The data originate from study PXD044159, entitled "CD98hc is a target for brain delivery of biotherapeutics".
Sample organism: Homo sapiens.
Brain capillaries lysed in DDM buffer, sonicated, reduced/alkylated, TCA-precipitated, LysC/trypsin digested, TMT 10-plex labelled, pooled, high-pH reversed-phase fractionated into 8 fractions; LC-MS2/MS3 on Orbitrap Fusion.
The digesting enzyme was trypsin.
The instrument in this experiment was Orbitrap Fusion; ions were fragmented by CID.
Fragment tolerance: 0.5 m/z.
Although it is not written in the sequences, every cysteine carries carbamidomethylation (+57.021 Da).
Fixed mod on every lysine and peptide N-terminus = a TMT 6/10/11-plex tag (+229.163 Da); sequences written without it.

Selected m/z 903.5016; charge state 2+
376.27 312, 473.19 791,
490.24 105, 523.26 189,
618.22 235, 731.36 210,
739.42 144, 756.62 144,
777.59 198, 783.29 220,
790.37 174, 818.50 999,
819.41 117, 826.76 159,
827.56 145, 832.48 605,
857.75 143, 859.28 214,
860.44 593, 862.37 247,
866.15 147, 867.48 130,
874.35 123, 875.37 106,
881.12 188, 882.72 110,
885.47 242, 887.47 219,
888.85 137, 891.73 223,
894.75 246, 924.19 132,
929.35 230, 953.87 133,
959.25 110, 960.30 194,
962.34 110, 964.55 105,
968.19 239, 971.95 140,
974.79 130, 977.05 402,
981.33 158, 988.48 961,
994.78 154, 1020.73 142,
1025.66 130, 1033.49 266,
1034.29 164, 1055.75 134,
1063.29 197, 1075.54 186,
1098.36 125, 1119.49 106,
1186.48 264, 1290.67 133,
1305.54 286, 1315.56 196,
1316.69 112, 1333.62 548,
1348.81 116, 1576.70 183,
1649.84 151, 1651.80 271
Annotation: 376.27: y1 | 473.19: y2 | 618.22: b3 | 731.36: b4 | 818.50: y5 | 819.41: y5 13C | 860.44: b5 | 894.75: p-18^2 | 988.48: b6 | 1075.54: y7 | 1186.48: b8 | 1315.56: b9-18 | 1316.69: b9-18 13C | 1333.62: b9 | 1348.81: y9
Peptide candidates:
1) DICIEQPTFPK (confident)
Explained intensity: 40%
Backbone bonds with an ion: 8 of 10
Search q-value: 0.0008
Source protein: Nipped-B-like protein (NIPBL, Q6KC79)
Precursor neutral mass: 1804.989 Da